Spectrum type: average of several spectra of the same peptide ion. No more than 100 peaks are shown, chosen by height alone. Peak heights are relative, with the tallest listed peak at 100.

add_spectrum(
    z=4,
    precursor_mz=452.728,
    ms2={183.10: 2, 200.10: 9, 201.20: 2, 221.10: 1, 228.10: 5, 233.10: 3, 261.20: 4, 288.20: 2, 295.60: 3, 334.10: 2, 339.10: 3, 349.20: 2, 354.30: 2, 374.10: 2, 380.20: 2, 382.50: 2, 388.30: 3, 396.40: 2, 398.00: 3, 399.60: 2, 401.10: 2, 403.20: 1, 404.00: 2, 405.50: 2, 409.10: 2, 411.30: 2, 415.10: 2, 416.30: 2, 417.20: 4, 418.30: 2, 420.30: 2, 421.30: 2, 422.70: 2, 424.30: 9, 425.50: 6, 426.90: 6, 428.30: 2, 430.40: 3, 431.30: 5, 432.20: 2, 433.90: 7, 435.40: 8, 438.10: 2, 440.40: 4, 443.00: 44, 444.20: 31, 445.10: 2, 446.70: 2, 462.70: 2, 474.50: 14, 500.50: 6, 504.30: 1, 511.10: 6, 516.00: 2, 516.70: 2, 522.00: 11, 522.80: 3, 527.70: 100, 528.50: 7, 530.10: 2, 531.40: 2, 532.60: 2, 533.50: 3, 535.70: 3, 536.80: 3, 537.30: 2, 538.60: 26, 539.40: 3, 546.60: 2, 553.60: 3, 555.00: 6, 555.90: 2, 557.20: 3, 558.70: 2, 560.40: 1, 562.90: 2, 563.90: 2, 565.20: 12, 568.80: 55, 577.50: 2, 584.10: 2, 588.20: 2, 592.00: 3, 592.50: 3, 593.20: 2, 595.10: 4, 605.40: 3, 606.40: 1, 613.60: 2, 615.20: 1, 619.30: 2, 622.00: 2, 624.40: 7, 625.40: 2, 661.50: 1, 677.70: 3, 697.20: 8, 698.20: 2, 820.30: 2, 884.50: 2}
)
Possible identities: {"NLC(cam)GHNLDPYIIHGGK": "very high, 99%"}
Share of listed intensity explained: 38% | Taxon: Schizosaccharomyces pombe | Residues whose order the peaks leave open: N1-L2, G4-D8, P9-Y10, I11-H13, G14-K16
Annotated peaks: 200.10 is a2 | 228.10 is b2 | 261.20 is y3 | 388.30 is b3 | 443.00 is y8++ | 474.50 is y13+++ | 522.00 is y14-H2O+++ or y14-NH3+++ | 527.70 is y14+++ | 565.20 is b5-NH3 | 624.40 is y6 | 625.40 is y6 isotope

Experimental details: The sample originates from Schizosaccharomyces pombe. Fragmentation was carried out by CID. The fragment scans are low resolution (about ±0.5 m/z).